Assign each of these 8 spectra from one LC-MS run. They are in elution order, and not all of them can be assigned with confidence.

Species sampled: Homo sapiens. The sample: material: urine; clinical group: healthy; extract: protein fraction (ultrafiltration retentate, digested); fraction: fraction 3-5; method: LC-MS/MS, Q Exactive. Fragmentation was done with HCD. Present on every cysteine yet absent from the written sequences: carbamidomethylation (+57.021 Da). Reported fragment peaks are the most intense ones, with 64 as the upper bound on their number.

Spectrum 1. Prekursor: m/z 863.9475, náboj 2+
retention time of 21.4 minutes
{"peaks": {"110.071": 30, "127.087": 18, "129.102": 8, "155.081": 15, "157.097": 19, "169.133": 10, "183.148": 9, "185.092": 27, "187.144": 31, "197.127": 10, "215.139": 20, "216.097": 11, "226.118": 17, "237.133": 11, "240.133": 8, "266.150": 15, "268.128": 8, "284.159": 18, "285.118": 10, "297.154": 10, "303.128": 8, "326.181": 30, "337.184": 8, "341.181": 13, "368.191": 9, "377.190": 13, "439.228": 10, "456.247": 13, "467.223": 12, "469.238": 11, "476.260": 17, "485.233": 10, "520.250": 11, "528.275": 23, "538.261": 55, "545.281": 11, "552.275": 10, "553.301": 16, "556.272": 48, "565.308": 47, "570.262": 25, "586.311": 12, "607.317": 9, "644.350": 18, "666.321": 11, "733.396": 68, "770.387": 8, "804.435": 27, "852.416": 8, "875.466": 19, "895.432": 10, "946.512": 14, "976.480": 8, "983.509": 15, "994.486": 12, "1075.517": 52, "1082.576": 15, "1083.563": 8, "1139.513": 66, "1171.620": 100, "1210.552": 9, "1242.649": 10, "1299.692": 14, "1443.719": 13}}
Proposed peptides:
1. SPVGSGAPQAAAPAPAAHVA: 99%
Formula: C75H119N23O24 | Matched intensity: 66% | Bonds covered: 12 of 19
Fragment annotation: 326.181 -> y3, 565.308 -> y6, 733.396 -> y8, 804.435 -> y9, 875.466 -> y10, 946.512 -> y11, 1171.620 -> y13, 586.311 -> y13++, 1242.649 -> y14, 1299.692 -> y15, 1443.719 -> y17, 185.092 -> b2, 284.159 -> b3, 341.181 -> b4, 485.233 -> b6, 556.272 -> b7, 852.416 -> b10, 994.486 -> b12, 266.150 -> b3-H2O, 467.223 -> b6-H2O, 538.261 -> b7-H2O, 976.480 -> b12-H2O, 157.097 -> a2, 528.275 -> a7, 169.133 -> PV-CO internal, 197.127 -> PV internal, 216.097 -> SGA internal, 226.118 -> PQ internal, 237.133 -> HV internal, 240.133 -> AAP internal, 297.154 -> APQ internal, 337.184 -> APAP internal, 368.191 -> APQA internal, 377.190 -> PAAH internal, 439.228 -> PQAAA internal, 469.238 -> PVGSGA internal, 476.260 -> PAAHV internal, 545.281 -> PAPAAH internal, 110.071 -> imm. H

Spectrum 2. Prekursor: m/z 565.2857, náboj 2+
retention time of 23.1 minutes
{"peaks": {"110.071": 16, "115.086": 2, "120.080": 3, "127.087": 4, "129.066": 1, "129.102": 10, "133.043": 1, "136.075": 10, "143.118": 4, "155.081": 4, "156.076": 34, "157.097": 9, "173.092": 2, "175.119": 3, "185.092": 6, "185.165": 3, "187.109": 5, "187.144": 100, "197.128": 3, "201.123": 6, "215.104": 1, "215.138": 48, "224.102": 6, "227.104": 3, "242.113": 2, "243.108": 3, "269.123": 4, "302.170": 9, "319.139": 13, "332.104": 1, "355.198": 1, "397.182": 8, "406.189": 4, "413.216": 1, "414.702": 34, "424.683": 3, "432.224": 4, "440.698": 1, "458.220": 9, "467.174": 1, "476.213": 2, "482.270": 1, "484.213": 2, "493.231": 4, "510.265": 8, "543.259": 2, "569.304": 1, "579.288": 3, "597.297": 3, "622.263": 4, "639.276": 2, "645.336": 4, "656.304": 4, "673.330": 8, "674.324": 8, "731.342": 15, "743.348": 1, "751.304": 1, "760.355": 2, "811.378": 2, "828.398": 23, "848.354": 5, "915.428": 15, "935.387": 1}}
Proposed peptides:
1. TLSPGNQLYH: 99%
Formula: C50H76N14O16 | Matched intensity: 83% | Bonds covered: 7 of 9
Fragment annotation: 156.076 -> y1, 319.139 -> y2, 432.224 -> y3, 674.324 -> y5, 731.342 -> y6, 828.398 -> y7, 414.702 -> y7++, 915.428 -> y8, 458.220 -> y8++, 215.138 -> b2, 302.170 -> b3, 543.259 -> y4-NH3, 811.378 -> y7-NH3, 406.189 -> y7-NH3++, 197.128 -> b2-H2O, 187.144 -> a2, 127.087 -> PG-CO internal, 155.081 -> PG internal, 157.097 -> SP-CO internal, 185.092 -> SP internal, 201.123 -> LS internal, 224.102 -> SPG-H2O internal, 242.113 -> SPG internal, 243.108 -> NQ internal, 269.123 -> PGN internal, 355.198 -> LSPG internal, 397.182 -> PGNQ internal, 413.216 -> GNQL internal, 510.265 -> PGNQL internal, 673.330 -> PGNQLY internal, 110.071 -> imm. H, 136.075 -> imm. Y

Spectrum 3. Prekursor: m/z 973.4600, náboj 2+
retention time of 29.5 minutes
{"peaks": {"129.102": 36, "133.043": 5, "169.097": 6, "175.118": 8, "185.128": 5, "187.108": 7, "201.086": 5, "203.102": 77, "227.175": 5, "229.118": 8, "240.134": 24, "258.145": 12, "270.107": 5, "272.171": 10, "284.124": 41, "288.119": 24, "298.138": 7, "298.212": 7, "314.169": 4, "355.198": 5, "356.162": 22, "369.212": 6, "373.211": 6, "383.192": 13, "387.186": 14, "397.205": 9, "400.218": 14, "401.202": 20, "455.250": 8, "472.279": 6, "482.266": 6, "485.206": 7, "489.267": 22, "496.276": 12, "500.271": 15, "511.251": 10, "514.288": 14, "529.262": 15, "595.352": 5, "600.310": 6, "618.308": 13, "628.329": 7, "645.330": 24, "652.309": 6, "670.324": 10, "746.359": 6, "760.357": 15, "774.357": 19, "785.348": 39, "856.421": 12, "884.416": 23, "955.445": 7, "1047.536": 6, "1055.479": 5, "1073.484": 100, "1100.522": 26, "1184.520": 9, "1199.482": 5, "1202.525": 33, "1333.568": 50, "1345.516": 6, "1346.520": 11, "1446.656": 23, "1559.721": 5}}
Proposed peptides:
1. VSEALLMEPTDDGNTTPR: 95%
Formula: C80H132N22O32S | Matched intensity: 40% | Bonds covered: 10 of 17
Fragment annotation: 175.118 -> y1, 272.171 -> y2, 645.330 -> y6, 760.357 -> y7, 1073.484 -> y10, 1202.525 -> y11, 1333.568 -> y12, 1446.656 -> y13, 1559.721 -> y14, 187.108 -> b2, 387.186 -> b4, 500.271 -> b5, 1055.479 -> y10-H2O, 1184.520 -> y11-H2O, 169.097 -> b2-H2O, 298.138 -> b3-H2O, 472.279 -> a5, 270.107 -> SEA-H2O internal, 288.119 -> SEA internal, 298.212 -> ALL internal, 314.169 -> EAL internal, 401.202 -> SEAL internal

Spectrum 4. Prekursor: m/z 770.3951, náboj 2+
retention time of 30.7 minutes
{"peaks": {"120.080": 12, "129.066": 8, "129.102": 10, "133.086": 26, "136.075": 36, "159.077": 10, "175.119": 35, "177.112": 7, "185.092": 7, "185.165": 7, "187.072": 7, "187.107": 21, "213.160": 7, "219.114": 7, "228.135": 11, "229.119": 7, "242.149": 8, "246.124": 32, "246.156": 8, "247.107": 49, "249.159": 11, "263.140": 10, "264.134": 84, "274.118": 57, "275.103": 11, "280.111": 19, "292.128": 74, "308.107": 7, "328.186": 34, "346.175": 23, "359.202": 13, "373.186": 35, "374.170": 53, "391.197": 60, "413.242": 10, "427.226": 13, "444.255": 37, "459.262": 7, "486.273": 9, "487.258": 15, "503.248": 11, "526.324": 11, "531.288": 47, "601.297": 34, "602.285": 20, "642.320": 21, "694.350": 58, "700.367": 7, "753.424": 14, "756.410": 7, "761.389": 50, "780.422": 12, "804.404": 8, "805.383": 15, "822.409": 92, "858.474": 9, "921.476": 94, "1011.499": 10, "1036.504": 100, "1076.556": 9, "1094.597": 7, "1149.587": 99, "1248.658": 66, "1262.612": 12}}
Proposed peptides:
1. QYVLDVQYSPTAR: 99%
Formula: C69H106N18O22 | Matched intensity: 76% | Bonds covered: 10 of 12
Fragment annotation: 175.119 -> y1, 246.156 -> y2, 444.255 -> y4, 531.288 -> y5, 694.350 -> y6, 822.409 -> y7, 921.476 -> y8, 1036.504 -> y9, 1149.587 -> y10, 1248.658 -> y11, 292.128 -> b2, 391.197 -> b3, 427.226 -> y4-NH3, 804.404 -> y7-H2O, 805.383 -> y7-NH3, 274.118 -> b2-H2O, 275.103 -> b2-NH3, 373.186 -> b3-H2O, 374.170 -> b3-NH3, 486.273 -> b4-H2O, 487.258 -> b4-NH3, 601.297 -> b5-H2O, 602.285 -> b5-NH3, 700.367 -> b6-H2O, 264.134 -> a2, 761.389 -> precursor-H2O++, 185.092 -> SP internal, 185.165 -> VL-CO internal, 213.160 -> VL internal, 228.135 -> VQ internal, 229.119 -> LD internal, 263.140 -> YV internal, 328.186 -> VLD internal, 136.075 -> imm. Y

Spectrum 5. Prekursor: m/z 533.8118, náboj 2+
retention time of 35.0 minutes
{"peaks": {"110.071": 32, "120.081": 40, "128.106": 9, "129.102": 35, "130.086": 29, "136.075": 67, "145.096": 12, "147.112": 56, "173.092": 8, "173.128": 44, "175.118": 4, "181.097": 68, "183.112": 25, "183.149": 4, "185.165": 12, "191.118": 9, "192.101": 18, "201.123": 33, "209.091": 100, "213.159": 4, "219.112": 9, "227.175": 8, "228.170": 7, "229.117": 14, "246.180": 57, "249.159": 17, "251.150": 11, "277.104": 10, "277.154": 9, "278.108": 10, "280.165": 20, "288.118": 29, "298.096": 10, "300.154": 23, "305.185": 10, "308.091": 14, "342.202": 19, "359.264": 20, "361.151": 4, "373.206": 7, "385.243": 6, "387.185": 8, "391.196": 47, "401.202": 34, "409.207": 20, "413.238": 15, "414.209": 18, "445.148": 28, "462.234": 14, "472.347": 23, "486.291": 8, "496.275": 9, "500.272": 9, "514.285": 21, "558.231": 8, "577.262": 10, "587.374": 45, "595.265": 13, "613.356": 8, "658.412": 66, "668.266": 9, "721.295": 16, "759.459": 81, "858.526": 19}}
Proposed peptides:
1. (pyro)-QPVTADLIVK: 99%
Formula: C49H83N11O15 | Matched intensity: 70% | Bonds covered: 8 of 9
Fragment annotation: 147.112 -> y1, 246.180 -> y2, 359.264 -> y3, 472.347 -> y4, 587.374 -> y5, 658.412 -> y6, 759.459 -> y7, 858.526 -> y8, 209.091 -> b2, 409.207 -> b4, 595.265 -> b6, 129.102 -> y1-H2O, 130.086 -> y1-NH3, 228.170 -> y2-H2O, 391.196 -> b4-H2O, 462.234 -> b5-H2O, 577.262 -> b6-H2O, 181.097 -> a2, 280.165 -> a3, 145.096 -> TA-CO internal, 173.092 -> TA internal, 173.128 -> VT-CO internal, 183.112 -> VT-H2O internal, 185.165 -> IV-CO internal, 201.123 -> VT internal, 213.159 -> IV internal, 227.175 -> LI internal, 229.117 -> DL internal, 288.118 -> TAD internal, 300.154 -> ADL internal, 342.202 -> DLI internal, 387.185 -> VTAD internal, 401.202 -> TADL internal, 413.238 -> ADLI internal

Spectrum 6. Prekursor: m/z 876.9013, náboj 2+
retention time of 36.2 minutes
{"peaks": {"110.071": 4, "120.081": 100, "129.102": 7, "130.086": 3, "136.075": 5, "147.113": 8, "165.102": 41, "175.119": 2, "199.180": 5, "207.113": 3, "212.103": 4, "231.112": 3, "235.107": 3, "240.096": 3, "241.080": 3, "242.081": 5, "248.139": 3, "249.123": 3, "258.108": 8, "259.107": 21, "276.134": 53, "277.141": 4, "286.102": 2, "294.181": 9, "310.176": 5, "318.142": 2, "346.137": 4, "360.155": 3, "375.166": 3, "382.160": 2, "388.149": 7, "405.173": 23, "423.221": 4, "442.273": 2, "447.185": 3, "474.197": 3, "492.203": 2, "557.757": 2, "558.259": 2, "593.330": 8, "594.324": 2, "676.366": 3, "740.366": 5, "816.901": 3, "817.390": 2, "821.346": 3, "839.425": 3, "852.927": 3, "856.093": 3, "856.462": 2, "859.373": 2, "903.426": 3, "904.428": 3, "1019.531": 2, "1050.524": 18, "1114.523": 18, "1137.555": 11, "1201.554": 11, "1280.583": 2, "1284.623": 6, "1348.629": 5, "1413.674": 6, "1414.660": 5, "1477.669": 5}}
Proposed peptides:
1. FQEFSPNYM(ox)GLEFK: 99%
Formula: C82H113N17O24S | Matched intensity: 75% | Bonds covered: 10 of 13
Fragment annotation: 147.113 -> y1, 294.181 -> y2, 423.221 -> y3, 593.330 -> y5, 740.366 -> y6, 903.426 -> y7, 1114.523 -> y9, 557.757 -> y9++, 1201.554 -> y10, 1348.629 -> y11, 1477.669 -> y12, 276.134 -> b2, 405.173 -> b3, 129.102 -> y1-H2O, 130.086 -> y1-NH3, 676.366 -> y6-CH4SO, 839.425 -> y7-CH4SO, 1050.524 -> y9-CH4SO, 1137.555 -> y10-CH4SO, 1284.623 -> y11-CH4SO, 1413.674 -> y12-CH4SO, 259.107 -> b2-NH3, 388.149 -> b3-NH3, 248.139 -> a2, 207.113 -> FS-CO internal, 212.103 -> PN internal, 235.107 -> FS internal, 240.096 -> QE-H2O internal, 258.108 -> QE internal, 375.166 -> PNY internal, 120.081 -> imm. F, 136.075 -> imm. Y, 558.259 -> y9++ isotope, 904.428 -> y7 isotope

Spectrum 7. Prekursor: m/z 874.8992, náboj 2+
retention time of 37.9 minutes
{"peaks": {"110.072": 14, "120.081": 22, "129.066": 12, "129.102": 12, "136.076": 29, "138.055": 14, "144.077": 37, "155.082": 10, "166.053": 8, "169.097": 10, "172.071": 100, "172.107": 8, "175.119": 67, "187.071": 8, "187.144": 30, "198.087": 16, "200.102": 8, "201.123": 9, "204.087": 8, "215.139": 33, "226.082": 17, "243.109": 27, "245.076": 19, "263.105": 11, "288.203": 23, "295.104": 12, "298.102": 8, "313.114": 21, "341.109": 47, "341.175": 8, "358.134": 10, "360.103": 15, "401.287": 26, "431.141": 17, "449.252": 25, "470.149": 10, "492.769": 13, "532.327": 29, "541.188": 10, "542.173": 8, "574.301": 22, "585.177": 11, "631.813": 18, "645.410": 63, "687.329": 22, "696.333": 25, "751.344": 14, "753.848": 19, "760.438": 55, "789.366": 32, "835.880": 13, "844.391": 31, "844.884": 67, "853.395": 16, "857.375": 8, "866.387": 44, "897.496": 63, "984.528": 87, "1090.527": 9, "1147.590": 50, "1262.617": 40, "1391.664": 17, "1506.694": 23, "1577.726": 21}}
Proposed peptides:
1. (carb)-QADEDYSHDLMLLR: 99%
Formula: C73H113N21O27S | Matched intensity: 72% | Bonds covered: 13 of 13
Fragment annotation: 175.119 -> y1, 288.203 -> y2, 401.287 -> y3, 532.327 -> y4, 645.410 -> y5, 760.438 -> y6, 897.496 -> y7, 449.252 -> y7++, 984.528 -> y8, 492.769 -> y8++, 1147.590 -> y9, 574.301 -> y9++, 1262.617 -> y10, 631.813 -> y10++, 1391.664 -> y11, 696.333 -> y11++, 1506.694 -> y12, 753.848 -> y12++, 1577.726 -> y13, 789.366 -> y13++, 172.071 -> b1, 243.109 -> b2, 358.134 -> b3, 687.329 -> y11-H2O++, 226.082 -> b2-NH3, 341.109 -> b3-NH3, 470.149 -> b4-NH3, 585.177 -> b5-NH3, 144.077 -> a1, 866.387 -> precursor-NH3++, 187.071 -> AD internal, 245.076 -> DE internal, 360.103 -> DED internal, 431.141 -> ADED internal, 110.072 -> imm. H, 136.076 -> imm. Y

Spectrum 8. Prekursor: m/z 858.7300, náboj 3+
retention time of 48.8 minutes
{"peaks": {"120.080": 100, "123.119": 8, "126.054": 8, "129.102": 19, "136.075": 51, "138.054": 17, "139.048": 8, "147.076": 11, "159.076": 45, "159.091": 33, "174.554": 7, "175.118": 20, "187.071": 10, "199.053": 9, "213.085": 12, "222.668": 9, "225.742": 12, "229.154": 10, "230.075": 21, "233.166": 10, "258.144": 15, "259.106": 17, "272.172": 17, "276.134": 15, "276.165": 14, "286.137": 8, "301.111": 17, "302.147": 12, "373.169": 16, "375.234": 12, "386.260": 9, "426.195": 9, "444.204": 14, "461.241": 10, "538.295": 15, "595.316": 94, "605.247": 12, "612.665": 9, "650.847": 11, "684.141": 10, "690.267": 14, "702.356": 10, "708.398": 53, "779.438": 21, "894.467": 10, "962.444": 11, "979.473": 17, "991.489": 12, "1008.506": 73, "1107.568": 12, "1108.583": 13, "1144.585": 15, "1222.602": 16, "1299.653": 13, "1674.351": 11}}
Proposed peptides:
1. SAVDAMDFIN(deam)DATDVNDALGYVTR: 55%
2. SAVDAMDFINDATDVNDALGYVTR selected as M+1: 40%
Fragment annotation (first sequence): 175.118 -> y1, 276.165 -> y2, 375.234 -> y3, 538.295 -> y4, 595.316 -> y5, 708.398 -> y6, 779.438 -> y7, 894.467 -> y8, 1008.506 -> y9, 1107.568 -> y10, 1222.602 -> y11, 159.076 -> b2, 258.144 -> b3, 373.169 -> b4, 444.204 -> b5, 690.267 -> b7, 991.489 -> y9-NH3, 426.195 -> b5-H2O, 187.071 -> DA internal, 230.075 -> ND internal, 286.137 -> AVD internal, 301.111 -> NDA internal, 120.080 -> imm. F, 136.075 -> imm. Y